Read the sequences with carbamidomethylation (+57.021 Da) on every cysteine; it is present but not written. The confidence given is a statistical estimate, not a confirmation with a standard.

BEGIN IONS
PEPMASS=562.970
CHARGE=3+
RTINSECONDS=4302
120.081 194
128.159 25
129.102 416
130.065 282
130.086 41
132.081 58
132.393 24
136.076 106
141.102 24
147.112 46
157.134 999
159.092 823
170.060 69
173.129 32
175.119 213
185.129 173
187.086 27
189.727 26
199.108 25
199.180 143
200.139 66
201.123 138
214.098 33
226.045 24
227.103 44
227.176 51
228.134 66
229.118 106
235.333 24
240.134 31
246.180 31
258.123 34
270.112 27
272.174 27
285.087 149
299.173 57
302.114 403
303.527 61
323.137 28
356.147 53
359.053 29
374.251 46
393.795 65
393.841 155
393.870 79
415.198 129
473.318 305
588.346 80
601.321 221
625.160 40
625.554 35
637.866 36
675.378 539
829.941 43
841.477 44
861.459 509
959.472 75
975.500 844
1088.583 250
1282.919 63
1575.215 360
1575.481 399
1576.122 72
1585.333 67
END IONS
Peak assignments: [(175.12, "y1"), (374.25, "y3"), (473.32, "y4"), (588.35, "y5"), (675.38, "y6"), (861.46, "y7"), (975.50, "y8"), (1088.58, "y9"), (185.13, "b2"), (157.13, "a2"), (199.18, "int II-CO"), (200.14, "int AK"), (201.12, "int DI-CO"), (227.18, "int II"), (228.13, "int IN"), (229.12, "int DI"), (302.11, "int WD"), (415.20, "int IWD"), (159.09, "Imm-W")]
First choice: AIWDIINWSDVAKR
ID confidence: 99%
Formula: C78H119N21O21
Theoretical neutral mass: 1685.8889 Da
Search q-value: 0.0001
Stretches of unproven order: A1-I2, W3-I5, A12-K13

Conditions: The biological source of the sample is Schistosoma mansoni. Recorded for this sample: material: esophageal fragment; time: adult, 45 days after mouse infection. Proteolysis: trypsin.